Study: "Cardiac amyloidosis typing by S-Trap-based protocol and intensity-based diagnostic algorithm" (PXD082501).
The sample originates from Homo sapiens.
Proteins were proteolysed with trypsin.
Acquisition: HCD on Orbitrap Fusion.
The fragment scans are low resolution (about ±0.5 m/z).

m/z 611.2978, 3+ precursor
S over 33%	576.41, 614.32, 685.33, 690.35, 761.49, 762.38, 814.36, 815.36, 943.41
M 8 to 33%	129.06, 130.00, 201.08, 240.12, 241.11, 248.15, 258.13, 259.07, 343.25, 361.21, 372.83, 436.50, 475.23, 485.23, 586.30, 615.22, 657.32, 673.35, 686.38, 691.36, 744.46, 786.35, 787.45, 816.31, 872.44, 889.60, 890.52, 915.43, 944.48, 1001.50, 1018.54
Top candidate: RQAEEAEEQSNVNLSK (confidence 90%)
Monoisotopic mass: 1830.8708 Da
Mass error: +0.4 ppm
Bonds covered: 6 of 15
Measured neutral mass: 1830.872 Da
Fragment ions:
  129.06 y(1)-H2O or a(1)
  343.25 b(6)++
  485.23 b(4)
  586.30 a(5)
  614.32 b(5)
  615.22 b(5) 13C
  657.32 y(6)-NH3 or a(6)
  685.33 b(6)
  744.46 y(7)-NH3
  761.49 y(7)
  762.38 y(7) 13C
  786.35 a(7)
  814.36 b(7)
  815.36 b(7) 13C
  872.44 y(8)-NH3
  889.60 y(8)
  890.52 y(8) 13C
  943.41 b(8)
  944.48 b(8) 13C
  1001.50 y(9)-NH3
  1018.54 y(9)